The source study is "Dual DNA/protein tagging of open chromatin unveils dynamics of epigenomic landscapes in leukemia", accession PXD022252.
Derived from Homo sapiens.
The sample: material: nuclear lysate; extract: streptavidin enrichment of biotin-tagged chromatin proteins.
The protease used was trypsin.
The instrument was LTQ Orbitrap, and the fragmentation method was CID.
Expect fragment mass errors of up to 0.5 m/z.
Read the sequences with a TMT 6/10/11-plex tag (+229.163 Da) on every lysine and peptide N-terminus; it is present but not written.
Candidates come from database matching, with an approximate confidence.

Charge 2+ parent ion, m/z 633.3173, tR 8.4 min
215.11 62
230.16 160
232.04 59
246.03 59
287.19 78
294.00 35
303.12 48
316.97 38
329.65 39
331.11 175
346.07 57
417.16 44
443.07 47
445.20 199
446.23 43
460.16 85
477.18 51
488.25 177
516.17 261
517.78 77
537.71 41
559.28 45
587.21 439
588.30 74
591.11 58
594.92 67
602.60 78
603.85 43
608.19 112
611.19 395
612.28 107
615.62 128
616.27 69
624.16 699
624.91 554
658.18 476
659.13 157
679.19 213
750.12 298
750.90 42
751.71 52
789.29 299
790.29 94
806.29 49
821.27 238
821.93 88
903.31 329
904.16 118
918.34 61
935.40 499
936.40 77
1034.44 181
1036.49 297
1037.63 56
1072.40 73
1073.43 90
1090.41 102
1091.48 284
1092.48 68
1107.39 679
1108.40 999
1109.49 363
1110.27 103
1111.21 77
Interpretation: TNAAAMNMGR
P(correct): 0.99
Precursor error: -1.5 ppm; Bond coverage: 9 of 9; Protein: La-related protein 4 (LARP4, Q71RC2); Location: 359-368; Species: Homo sapiens; Measured neutral mass: 1264.620 Da
Ions assigned: {"624.16": "precursor-18^2+", "935.40": "y9", "658.18": "b5", "587.21": "b4", "903.31": "b7", "789.29": "b6", "750.12": "y7", "1091.48": "b9", "516.17": "b3", "821.27": "y8", "679.19": "y6", "445.20": "b2", "1034.44": "b8", "488.25": "a3", "331.11": "b1", "659.13": "b5 13C", "904.16": "b7 13C", "608.19": "y5", "790.29": "b6 13C", "1073.43": "b9-18", "460.16": "y4-17", "936.40": "y9 13C", "588.30": "b4 13C", "1092.48": "b9 13C", "918.34": "y9-17", "232.04": "y2", "591.11": "y5-17", "346.07": "y3-17", "477.18": "y4", "303.12": "a1", "559.28": "a4", "417.16": "a2", "446.23": "b2 13C"}